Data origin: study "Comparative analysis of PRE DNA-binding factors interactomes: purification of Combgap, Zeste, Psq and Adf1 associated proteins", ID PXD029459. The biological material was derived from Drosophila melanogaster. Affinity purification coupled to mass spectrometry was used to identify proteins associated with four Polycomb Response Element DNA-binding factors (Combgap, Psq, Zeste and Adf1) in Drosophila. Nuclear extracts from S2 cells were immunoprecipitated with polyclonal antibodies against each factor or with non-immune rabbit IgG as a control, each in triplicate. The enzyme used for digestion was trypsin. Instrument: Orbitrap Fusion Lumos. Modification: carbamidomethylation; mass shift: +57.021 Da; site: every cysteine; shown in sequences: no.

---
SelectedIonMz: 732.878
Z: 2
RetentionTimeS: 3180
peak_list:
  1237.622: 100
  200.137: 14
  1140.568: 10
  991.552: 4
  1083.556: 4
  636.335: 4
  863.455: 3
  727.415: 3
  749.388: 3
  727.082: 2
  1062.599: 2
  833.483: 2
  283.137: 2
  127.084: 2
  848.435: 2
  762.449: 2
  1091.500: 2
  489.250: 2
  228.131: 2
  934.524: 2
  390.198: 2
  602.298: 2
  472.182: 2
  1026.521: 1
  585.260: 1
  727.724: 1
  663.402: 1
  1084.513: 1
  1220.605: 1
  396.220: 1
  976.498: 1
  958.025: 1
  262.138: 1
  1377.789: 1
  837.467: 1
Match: NIPGGYNLFVQDK
Assignment confidence: very strong, 99%
Could also be: none in contention
Modifications: none
Share of listed intensity explained: 78%
Cleavages seen: 9 of 12
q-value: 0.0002
From protein: Chloride intracellular channel Clic (Clic, Q9VY78)
Protein positions: 107-119
Peak annotations: [(262.138, "y2"), (390.198, "y3"), (636.335, "y5"), (863.455, "y7"), (1026.521, "y8"), (1083.556, "y9"), (1140.568, "y10"), (1237.622, "y11"), (228.131, "b2"), (602.298, "b6"), (976.498, "b9"), (1220.605, "y11-NH3"), (585.260, "b6-NH3"), (200.137, "a2")]